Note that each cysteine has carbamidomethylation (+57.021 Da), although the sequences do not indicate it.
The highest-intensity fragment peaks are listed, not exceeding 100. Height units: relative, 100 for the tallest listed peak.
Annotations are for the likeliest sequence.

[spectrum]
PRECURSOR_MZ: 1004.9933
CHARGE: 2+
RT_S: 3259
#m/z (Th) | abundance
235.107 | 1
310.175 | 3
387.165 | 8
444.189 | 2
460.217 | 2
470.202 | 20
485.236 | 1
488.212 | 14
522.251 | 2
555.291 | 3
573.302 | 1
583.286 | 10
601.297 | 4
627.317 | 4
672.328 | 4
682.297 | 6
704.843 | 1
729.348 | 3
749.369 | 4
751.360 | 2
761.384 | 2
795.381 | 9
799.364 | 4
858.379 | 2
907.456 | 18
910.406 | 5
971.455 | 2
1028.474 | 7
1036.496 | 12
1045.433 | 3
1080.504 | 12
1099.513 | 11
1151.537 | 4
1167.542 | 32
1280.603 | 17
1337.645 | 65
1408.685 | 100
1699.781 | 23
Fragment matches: y(2) +YK at 310.175, y(4) +PD at 522.251, y(8) at 907.456, y(9) +E at 1036.496, y(10) +M at 1167.542, y(11) +L at 1280.603, y(12) +G at 1337.645, y(13) +A at 1408.685, y(13)++ at 704.843, y(14)++ +I at 761.384, b(3) +(pyro)-QFQ at 387.165, b(4) +T at 488.212, b(5) +I at 601.297, b(6) +A at 672.328, b(7) +G at 729.348, b(16) at 1699.781, b(4)-H2O at 470.202, b(5)-H2O at 583.286, a(4) at 460.217, a(5) at 573.302
Candidates, best first:
  (pyro)-QFQTIAGLMEGTARPDYK (high, 99%)
Modified residues: cyclisation to pyroglutamate on the N-terminus
Formula: C89H137N23O28S
Precursor error: -0.2 ppm
Backbone bonds with an ion: 10 of 17
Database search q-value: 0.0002
Order not shown by the fragments: Q1-Q3, G11-R14, P15-D16, Y17-K18

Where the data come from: Species: Polytomella sp. SAG 198.80. The sample: strain: SAG 198.80; material: cells; medium: HAP medium with acetate (1 gC/L); time: exponential growth phase. Protease: trypsin. Run on Q Exactive HF.